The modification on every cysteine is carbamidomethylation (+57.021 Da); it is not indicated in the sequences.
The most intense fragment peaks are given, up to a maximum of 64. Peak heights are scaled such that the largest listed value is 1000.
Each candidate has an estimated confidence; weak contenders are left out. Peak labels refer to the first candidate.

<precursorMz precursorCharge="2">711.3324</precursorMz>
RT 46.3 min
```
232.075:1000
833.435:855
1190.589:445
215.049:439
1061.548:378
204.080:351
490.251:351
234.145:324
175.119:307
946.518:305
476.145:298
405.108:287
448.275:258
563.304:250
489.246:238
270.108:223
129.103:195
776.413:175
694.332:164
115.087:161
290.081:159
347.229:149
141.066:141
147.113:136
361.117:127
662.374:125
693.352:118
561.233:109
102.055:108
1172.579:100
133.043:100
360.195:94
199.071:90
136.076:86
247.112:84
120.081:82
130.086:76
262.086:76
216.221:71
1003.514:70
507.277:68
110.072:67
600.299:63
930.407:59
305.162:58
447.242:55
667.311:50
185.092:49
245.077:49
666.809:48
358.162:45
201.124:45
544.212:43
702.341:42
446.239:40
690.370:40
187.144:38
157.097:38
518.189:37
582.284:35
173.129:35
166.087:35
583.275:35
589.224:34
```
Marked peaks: 102.055 is imm. E, 129.103 is y1-H2O, 130.086 is y1-NH3, 133.043 is imm. C(cam), 147.113 is y1, 173.129 is LS-CO internal, 201.124 is LS internal, 204.080 is a2, 232.075 is b2, 234.145 is y2, 245.077 is ED internal, 262.086 is CE-CO internal, 290.081 is CE internal, 347.229 is y3, 358.162 is EDL internal, 361.117 is b3, 405.108 is CED internal, 448.275 is y4, 476.145 is b4, 518.189 is CEDL internal, 561.233 is a5, 563.304 is y5, 589.224 is b5, 662.374 is y6, 666.809 is y12-H2O²⁺, 667.311 is y12-H2O²⁺ 13C, 776.413 is y7, 833.435 is y8, 946.518 is y9, 1061.548 is y10, 1172.579 is y11-H2O, 1190.589 is y11
Candidates:
1. ACEDLGNVDTLSK, 99%
Modifications: only the fixed ones; Mass error: -0.1 ppm; Intensity explained: 66%; Bonds covered: 11 of 12; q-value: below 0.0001; Protein: fructose-bisphosphate aldolase (Esi_0138_0072, D7FJY2)

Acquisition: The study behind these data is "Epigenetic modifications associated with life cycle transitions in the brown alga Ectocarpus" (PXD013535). Source species: Ectocarpus siliculosus. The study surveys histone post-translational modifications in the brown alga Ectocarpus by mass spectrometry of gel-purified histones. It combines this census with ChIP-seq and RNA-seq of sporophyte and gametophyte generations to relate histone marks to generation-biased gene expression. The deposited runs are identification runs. Conditions of this sample: strain: Ec32; material: histones from isolated nuclei; extract: acid-extracted histones, SDS-PAGE gel band, protease digest. Proteins were subjected to digestion with trypsin. Mass spectrometer: Q Exactive HF-X. Fragmentation method: HCD.